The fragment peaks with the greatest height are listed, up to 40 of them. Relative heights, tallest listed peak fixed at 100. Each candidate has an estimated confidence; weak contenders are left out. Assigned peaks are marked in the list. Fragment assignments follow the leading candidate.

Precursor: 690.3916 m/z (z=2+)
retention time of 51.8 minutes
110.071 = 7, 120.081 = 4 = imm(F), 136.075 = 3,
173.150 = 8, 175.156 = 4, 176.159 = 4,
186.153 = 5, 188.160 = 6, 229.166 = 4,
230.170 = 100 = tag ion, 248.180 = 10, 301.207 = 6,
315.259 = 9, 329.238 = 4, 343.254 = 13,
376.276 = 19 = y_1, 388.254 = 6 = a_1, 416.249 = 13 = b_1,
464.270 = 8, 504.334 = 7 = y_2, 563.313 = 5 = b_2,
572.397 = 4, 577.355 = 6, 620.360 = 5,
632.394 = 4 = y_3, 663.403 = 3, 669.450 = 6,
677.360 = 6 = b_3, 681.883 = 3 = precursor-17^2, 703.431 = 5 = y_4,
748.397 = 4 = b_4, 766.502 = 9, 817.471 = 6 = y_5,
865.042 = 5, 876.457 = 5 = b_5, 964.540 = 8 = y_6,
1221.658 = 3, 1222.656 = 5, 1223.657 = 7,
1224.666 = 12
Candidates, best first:
1) [+229.1629]-WFNAQQK[+229.1629] (0.99)
Mods: a TMT 6/10/11-plex tag on the N-terminus and a TMT 6/10/11-plex tag on K7; Formula: C59[13C]8H100N14[15N]2O15; Monoisotopic mass: 1378.7763 Da; Mass error: -5.6 ppm; Bond coverage: 6 of 6; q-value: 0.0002; Order taken from the database: none

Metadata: The sample was prepared from Oreochromis niloticus niloticus. Experimental condition: fraction: 10. Enzyme: trypsin. Note that the data were acquired on Q Exactive with HCD fragmentation.